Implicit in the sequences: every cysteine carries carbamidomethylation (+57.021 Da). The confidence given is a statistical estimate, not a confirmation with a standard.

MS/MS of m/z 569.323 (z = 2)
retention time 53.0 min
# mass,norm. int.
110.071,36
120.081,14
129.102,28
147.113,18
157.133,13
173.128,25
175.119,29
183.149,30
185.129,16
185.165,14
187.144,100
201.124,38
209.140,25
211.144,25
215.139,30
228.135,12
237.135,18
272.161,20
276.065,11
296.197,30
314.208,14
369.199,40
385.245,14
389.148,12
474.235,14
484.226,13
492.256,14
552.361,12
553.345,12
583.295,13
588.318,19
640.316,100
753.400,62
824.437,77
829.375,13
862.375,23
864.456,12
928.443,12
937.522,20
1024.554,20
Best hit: ISIALGVDGHR
Confidence in the match: almost certain, 99%
Calculated mass: 1136.6302 Da; Intensity explained: 55%; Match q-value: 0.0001; Protein match: Mg-protoporphyrin IX chelatase (GQ588_01765, A0A857DGW5); Position in protein: 273-283
Assignments:
640.32,y6+
824.44,y8+
753.40,y7+
369.20,y3+
201.12,b2+
110.07,Imm-H
296.20,b3-H2O+
175.12,y1+
173.13,a2+
272.16,SIA internal
937.52,y9+
1024.55,y10+
185.13,IA internal
385.25,b4+
314.21,b3+
484.23,y4+
157.13,IA-CO internal
583.30,y5+

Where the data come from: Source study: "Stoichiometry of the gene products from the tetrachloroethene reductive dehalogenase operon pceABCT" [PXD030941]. The sample derives from Dehalobacter restrictus. The digesting enzyme was trypsin. The peptide ions were fragmented by HCD; the mass spectrometer was Orbitrap Exploris 480.